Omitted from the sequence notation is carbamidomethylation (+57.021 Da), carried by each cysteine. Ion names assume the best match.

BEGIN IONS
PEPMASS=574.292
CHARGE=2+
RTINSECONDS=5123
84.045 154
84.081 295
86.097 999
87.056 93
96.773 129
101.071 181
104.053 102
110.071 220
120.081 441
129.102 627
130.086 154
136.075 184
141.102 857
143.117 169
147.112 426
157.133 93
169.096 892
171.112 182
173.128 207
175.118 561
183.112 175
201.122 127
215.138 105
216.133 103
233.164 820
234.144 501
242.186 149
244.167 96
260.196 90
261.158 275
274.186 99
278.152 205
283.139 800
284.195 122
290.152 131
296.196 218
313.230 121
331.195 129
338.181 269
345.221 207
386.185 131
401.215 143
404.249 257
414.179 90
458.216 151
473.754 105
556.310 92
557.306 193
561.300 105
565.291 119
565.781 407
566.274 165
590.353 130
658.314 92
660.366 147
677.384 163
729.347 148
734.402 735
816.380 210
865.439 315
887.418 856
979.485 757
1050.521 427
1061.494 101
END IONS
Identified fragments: 147.112 = y1; 234.144 = y2; 404.249 = y4; 590.353 = y6; 677.384 = y7; 734.402 = y8; 865.439 = y9; 979.485 = y10; 1050.521 = y11; 169.096 = b2; 283.139 = b3; 414.179 = b4; 129.102 = y1-H2O; 130.086 = y1-NH3; 216.133 = y2-H2O; 141.102 = a2; 386.185 = a4; 565.781 = p-NH3++; 143.117 = internal GI-CO; 171.112 = internal GI; 173.128 = internal IS-CO; 183.112 = internal IS-H2O; 201.122 = internal IS; 84.081 = imm K-NH3; 86.097 = imm L/I; 87.056 = imm N; 104.053 = imm M
Sequences that fit: {"PANMGSSVGISK": "99%"}
Elemental formula: C47H82N14O17S | Calculated mass: 1146.5703 Da | Intensity explained: 57% | Cleavages seen: 9 of 11 | Neutral mass: 1146.569 Da | Residues the ladder does not order: S7-V8, G9-I10

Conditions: Conditions of this sample: organism: Synechococcus; treatment: cyanophage infection. Proteins were cut into peptides with trypsin. The measurements used Q Exactive as the mass spectrometer and HCD for fragmentation.